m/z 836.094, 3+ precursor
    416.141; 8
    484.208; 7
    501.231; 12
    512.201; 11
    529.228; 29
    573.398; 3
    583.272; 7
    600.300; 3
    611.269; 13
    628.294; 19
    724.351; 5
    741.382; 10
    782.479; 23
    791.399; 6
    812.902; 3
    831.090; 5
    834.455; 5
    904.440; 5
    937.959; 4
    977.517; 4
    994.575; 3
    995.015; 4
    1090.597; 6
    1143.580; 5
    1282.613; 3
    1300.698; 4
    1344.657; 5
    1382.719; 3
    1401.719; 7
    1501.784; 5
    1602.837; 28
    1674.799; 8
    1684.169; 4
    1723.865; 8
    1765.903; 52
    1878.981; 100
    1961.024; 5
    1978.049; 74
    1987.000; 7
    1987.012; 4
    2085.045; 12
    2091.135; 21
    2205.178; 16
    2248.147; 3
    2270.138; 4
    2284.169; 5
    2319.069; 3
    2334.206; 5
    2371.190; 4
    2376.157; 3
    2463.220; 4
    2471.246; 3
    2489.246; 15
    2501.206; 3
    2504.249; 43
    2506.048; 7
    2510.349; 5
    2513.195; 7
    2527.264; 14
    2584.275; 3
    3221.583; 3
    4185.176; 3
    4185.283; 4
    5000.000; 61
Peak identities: 416.141: b4, 501.231: a5, 512.201: b5-NH3, 529.228: b5, 600.300: a6, 611.269: b6-NH3, 628.294: b6, 724.351: b7-NH3, 741.382: b7, 1765.903: y15, 1878.981: y16, 1961.024: y17-NH3, 1978.049: y17, 2091.135: y18, 2205.178: y19, 2334.206: y20
Candidate sequences: {"GDENLVIFNM[Oxidation]NVDAEKEVLNVK": "90%"}
Modified residues: oxidation on M10
Elemental formula: C108H176N28O38S
Matched intensity: 50%
Backbone bonds with an ion: 6 of 21
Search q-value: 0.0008

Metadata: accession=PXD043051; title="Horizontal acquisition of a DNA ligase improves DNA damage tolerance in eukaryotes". In terms of species, the sample is from Adineta vaga. Experimental condition: material: whole animal soluble protein extract. Digest: trypsin. Acquisition instrument: timsTOF Pro.